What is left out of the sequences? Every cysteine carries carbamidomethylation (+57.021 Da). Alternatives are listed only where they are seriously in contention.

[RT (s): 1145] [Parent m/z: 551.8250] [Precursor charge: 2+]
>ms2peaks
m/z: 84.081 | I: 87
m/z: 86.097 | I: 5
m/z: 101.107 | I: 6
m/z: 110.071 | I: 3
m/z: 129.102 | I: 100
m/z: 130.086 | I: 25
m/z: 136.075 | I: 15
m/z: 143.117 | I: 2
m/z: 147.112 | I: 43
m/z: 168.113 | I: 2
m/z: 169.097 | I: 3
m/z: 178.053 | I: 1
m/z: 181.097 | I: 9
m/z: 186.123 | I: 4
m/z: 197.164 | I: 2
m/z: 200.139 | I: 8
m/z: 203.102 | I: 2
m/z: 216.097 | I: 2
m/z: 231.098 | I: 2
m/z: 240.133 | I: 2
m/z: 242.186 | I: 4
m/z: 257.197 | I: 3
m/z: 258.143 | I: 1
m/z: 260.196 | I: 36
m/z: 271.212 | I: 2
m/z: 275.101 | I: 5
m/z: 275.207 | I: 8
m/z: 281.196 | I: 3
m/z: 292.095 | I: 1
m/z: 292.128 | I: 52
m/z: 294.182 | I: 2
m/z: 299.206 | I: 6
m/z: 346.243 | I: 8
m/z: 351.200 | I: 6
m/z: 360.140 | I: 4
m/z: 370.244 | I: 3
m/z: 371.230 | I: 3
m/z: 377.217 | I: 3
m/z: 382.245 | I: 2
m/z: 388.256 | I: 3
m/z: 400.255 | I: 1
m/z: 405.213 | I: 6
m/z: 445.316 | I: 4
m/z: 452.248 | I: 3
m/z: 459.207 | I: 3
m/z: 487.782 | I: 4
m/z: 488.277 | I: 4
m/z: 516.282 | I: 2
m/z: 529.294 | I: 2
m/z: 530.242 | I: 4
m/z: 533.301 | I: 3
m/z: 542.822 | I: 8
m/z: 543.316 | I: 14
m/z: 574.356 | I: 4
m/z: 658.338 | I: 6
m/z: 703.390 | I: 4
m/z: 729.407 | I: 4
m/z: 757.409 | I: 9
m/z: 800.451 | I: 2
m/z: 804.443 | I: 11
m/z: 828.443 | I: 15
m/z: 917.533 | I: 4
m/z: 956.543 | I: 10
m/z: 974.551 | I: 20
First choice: KGITEEVAKK (99%)
Formula: C48H87N13O16; Error: -3.6 ppm; Explained intensity: 70%; Cleavages seen: 9 of 9; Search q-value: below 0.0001; Neutral mass: 1101.635 Da; Stretches of unproven order: none
Explained peaks: immonium K-NH3 84.081, immonium L/I 86.097, a1+ 101.107, y1-H2O+ 129.102, y1-NH3+ 130.086, y1+ 147.112, b2-H2O+ 168.113, b2-NH3+ 169.097, b2+ 186.123, y2-H2O+ 257.197, a3+ 271.212, y2+ 275.207, b3-H2O+ 281.196, b3+ 299.206, y3+ 346.243, internal-TEE 360.140, b4-H2O+ 382.245, b4+ 400.255, y4+ 445.316, internal-TEEV 459.207, y9++ 487.782, b5+ 529.294, parent-H2O++ 542.822, parent-NH3++ 543.316, y5+ 574.356, b6+ 658.338, y6+ 703.390, a7+ 729.407, b7+ 757.409, a8+ 800.451, y7+ 804.443, b8+ 828.443, y8+ 917.533, b9+ 956.543, y9+ 974.551

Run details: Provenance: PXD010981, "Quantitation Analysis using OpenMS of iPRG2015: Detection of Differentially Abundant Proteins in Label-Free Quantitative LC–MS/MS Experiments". Sample origin: Saccharomyces cerevisiae. Yeast tryptic digest (200 ng) spiked with six protein digests; reduced, iodoacetamide-alkylated, trypsin digested; 110 min C18 nanoLC gradient on Easy-nLC 1000; Q Exactive DDA top-10 HCD, profile mode. Conditions of this sample: strain: S288c (ATCC 204508); material: tryptic digest of whole cells with spiked-in protein digests; spike-in mixture: sample 1. enzyme=trypsin. These are HCD spectra acquired on Q Exactive.